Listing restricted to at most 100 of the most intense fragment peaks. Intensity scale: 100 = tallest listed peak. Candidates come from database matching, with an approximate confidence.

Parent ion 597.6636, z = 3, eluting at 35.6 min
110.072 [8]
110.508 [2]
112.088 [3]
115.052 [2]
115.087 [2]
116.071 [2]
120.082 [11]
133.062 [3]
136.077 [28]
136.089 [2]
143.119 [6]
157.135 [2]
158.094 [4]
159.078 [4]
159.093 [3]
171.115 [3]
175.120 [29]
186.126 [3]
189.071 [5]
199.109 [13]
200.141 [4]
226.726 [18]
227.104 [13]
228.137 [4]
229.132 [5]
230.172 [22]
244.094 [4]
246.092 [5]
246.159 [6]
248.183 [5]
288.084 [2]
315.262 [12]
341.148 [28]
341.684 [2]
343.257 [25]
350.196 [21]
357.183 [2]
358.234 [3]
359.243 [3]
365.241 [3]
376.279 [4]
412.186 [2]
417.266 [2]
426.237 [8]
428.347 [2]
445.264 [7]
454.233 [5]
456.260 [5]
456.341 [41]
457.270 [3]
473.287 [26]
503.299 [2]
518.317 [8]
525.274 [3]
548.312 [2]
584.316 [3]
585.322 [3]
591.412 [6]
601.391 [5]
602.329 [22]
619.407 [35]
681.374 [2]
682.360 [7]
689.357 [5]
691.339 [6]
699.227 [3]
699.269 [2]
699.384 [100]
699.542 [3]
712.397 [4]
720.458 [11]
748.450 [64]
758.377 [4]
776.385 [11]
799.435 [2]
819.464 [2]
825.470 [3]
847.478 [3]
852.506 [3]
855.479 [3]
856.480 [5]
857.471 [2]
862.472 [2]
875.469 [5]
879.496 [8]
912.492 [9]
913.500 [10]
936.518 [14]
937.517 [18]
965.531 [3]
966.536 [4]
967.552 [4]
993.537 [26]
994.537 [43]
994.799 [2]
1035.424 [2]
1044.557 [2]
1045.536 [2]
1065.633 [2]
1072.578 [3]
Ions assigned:
112.088,immonium R-NH3
115.052,internal-GG
136.077,immonium Y
158.094,y1-NH3
175.120,y1
189.071,internal-MG
199.109,internal-PE-CO
200.141,internal-NI-CO
227.104,internal-PE
228.137,internal-NI
229.132,y2-NH3
230.172,cleaved tag
244.094,internal-EN
246.092,internal-MGG
246.159,y2
315.262,a1
341.148,internal-PEN
341.684,y6-NH3^2
343.257,b1
350.196,y6^2
357.183,internal-ENI
359.243,y3
428.347,a2
454.233,internal-PENI
456.260,y4-NH3
456.341,b2
457.270,y4-NH3 M+1
473.287,y4
525.274,internal-PENIA
584.316,y5-H2O
591.412,a3
601.391,b3-H2O
602.329,y5
619.407,b3
681.374,y6-H2O
682.360,y6-NH3
699.384,y6
720.458,a4
748.450,b4
855.479,y8
879.496,b5
912.492,y9
913.500,y9 M+1
936.518,b6
965.531,a7
993.537,b7
Candidate peptides: {"(tmt)-ILYEMGGVPENIAR": "99%"}
PTMs: a TMT 6/10/11-plex tag on the N-terminus | Formula: C77[13C]4H132N19[15N]O23S | Bonds covered: 13 of 13 | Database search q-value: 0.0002 | Taxon: Arabidopsis thaliana | Order not fixed by the main ion series: none

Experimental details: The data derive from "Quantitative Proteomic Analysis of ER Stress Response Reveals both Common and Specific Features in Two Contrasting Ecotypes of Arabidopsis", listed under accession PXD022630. The biological source of the sample is Arabidopsis thaliana. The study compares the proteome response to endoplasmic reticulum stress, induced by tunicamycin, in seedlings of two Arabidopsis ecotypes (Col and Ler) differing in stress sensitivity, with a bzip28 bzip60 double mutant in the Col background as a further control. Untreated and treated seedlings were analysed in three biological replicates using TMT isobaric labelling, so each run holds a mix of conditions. Sample details: material: whole seedlings. Peptides were generated by digestion with trypsin. Measured on Q Exactive (HCD).